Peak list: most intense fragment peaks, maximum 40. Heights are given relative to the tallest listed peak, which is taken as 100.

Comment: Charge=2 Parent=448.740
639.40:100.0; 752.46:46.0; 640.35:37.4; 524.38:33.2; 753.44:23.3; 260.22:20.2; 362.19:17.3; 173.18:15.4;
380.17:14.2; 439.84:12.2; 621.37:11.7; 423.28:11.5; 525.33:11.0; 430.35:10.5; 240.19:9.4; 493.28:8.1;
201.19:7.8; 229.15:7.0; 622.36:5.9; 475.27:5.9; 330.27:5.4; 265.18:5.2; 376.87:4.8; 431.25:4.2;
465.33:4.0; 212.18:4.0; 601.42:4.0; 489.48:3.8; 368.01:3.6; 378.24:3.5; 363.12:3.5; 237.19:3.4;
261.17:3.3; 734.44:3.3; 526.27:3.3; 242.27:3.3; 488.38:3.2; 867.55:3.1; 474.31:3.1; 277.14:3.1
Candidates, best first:
#1 GSLDTYLK [high]
Mods: none
Formula: C40H65N9O14
Calculated monoisotopic mass: 895.4651 Da
Share of listed intensity explained: 68%
Bond coverage: 5 of 7
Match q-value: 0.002
Neutral mass: 895.465 Da
Order not shown by the fragments: G1-S2, L7-K8
Peak assignments: y5 (639.40), y6 (752.46), y5 M+1 (640.35), y4 (524.38), y6 M+1 (753.44), y2 (260.22), parent-H2O 2+ (439.84), y5-H2O (621.37), y3 (423.28), y4 M+1 (525.33), b3-H2O (240.19), y6 2+ (376.87), y6-H2O (734.44), y2-H2O (242.27), b5 (474.31)

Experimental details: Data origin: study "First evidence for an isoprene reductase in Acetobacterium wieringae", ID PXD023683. Sample details: organism: enrichment culture (Acetobacterium wieringae and Comamonas sp.); material: cells; medium: H2/bicarbonate minimal medium; treatment: no isoprene; time: 10 days. enzyme=trypsin. Spectra were recorded on Orbitrap Fusion Lumos using HCD fragmentation. Low-resolution MS/MS; allow 0.5 m/z on fragment masses.